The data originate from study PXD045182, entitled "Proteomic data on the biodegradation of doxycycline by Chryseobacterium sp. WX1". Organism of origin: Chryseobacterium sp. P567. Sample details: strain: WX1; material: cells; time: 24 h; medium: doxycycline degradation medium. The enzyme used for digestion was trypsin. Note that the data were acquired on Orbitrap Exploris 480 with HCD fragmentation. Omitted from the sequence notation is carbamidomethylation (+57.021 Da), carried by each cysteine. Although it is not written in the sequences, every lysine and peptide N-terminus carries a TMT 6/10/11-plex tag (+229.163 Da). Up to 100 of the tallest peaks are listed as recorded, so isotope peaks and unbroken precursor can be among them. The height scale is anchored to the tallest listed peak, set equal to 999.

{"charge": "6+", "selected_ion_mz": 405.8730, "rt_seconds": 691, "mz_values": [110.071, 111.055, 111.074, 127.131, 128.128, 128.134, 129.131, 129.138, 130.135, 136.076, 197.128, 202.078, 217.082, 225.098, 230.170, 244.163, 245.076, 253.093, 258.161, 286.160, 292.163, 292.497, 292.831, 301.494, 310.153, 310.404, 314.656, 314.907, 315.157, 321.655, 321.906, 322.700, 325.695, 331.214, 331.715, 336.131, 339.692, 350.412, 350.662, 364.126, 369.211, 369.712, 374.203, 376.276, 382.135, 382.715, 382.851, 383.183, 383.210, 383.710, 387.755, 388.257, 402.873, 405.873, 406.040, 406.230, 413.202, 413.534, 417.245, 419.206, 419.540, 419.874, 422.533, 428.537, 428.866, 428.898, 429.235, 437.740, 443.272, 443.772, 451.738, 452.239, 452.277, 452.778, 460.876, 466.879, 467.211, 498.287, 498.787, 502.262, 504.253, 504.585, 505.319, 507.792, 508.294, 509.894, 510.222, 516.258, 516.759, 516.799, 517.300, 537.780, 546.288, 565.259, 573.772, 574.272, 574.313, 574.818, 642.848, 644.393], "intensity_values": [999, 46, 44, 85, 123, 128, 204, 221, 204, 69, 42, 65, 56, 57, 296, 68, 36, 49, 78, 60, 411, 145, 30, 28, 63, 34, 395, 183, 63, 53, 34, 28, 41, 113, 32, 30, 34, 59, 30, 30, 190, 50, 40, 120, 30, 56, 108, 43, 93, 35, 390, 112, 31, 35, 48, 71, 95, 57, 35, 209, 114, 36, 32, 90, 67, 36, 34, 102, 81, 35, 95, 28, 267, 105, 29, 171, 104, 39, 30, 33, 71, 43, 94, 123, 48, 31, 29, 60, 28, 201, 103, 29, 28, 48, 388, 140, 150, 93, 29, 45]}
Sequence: REYSHEDHDEEIREK (0.99)
Molecular formula: C97[13C]8H162N28[15N]2O36
Theoretical neutral mass: 2429.1977 Da
Error: -1.4 ppm
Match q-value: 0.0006
Observed mass: 2429.194 Da
Order not fixed by the main ion series: R1-E2
Peaks accounted for: [(376.276, "y1 +K"), (505.319, "y2 +E"), (331.214, "y3(2+) +R"), (387.755, "y4(2+) +I"), (452.277, "y5(2+) +E"), (516.799, "y6(2+) +E"), (574.313, "y7(2+) +D"), (428.898, "y8(3+) +H"), (258.161, "b2(2+) +RE"), (339.692, "b3(2+) +Y"), (383.210, "b4(2+) +S"), (451.738, "b5(2+) +H"), (301.494, "b5(3+)"), (516.258, "b6(2+) +E"), (573.772, "b7(2+) +D"), (382.851, "b7(3+)"), (428.537, "b8(3+) +H"), (466.879, "b9(3+) +D"), (509.894, "b10(3+) +E"), (644.393, "y3-NH3"), (322.700, "y3-NH3(2+)"), (443.272, "y5-H2O(2+)"), (507.792, "y6-H2O(2+)"), (498.287, "b2-NH3"), (374.203, "b4-H2O(2+)"), (565.259, "b7-NH3(2+)"), (402.873, "precursor-H2O(6+)"), (405.873, "precursor(6+)"), (217.082, "ED-CO internal"), (225.098, "SH internal"), (245.076, "ED internal"), (253.093, "DH internal"), (364.126, "HED-H2O internal"), (382.135, "HED internal"), (110.071, "imm(H)"), (136.076, "imm(Y)"), (230.170, "intact tag"), (127.131, "reporter ion"), (128.128, "reporter ion"), (128.134, "reporter ion"), (129.131, "reporter ion"), (129.138, "reporter ion"), (130.135, "reporter ion"), (111.074, "imm(H) isotope"), (331.715, "y3(2+) isotope"), (383.183, "b7(3+) isotope"), (383.710, "b4(2+) isotope"), (388.257, "y4(2+) isotope"), (406.040, "precursor(6+) isotope"), (429.235, "y8(3+) isotope"), (443.772, "y5-H2O(2+) isotope"), (452.239, "b5(2+) isotope"), (452.778, "y5(2+) isotope"), (467.211, "b9(3+) isotope"), (508.294, "y6-H2O(2+) isotope"), (516.759, "b6(2+) isotope"), (517.300, "y6(2+) isotope"), (574.272, "b7(2+) isotope"), (574.818, "y7(2+) isotope")]